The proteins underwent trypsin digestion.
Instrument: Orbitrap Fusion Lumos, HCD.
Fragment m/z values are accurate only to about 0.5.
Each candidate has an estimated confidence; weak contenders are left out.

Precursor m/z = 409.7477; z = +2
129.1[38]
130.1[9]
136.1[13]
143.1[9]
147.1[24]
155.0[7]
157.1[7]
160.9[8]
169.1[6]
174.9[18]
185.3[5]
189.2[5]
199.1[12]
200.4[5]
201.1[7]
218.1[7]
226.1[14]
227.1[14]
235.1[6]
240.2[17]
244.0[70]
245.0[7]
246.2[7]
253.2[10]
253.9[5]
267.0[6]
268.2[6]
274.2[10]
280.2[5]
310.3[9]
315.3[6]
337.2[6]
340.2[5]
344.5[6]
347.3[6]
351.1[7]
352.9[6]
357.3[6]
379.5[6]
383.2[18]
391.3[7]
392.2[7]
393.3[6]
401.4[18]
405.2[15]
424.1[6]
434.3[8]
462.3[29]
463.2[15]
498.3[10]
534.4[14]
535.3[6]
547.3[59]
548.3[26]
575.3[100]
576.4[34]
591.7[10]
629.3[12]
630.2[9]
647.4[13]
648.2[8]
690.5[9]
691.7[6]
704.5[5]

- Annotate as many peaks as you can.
  y5 575.3
y2 or b2 244.0
a5 547.3
y1-H2O 129.1
y5 isotope 576.4
b4 462.3
y1 147.1
b2-NH3 or y2-NH3 227.1
y2-H2O or b2-H2O 226.1
y3 357.3
y3-NH3 340.2

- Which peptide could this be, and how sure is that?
  1. SRFALPK (95%)

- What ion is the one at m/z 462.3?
  At m/z 462.3 the ion is b4, which denotes the first 4 residues (SRFA), charge 1+.

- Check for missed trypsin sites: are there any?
  The missed-cleavage count is 1, with no cut after R2.

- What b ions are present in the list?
  b4.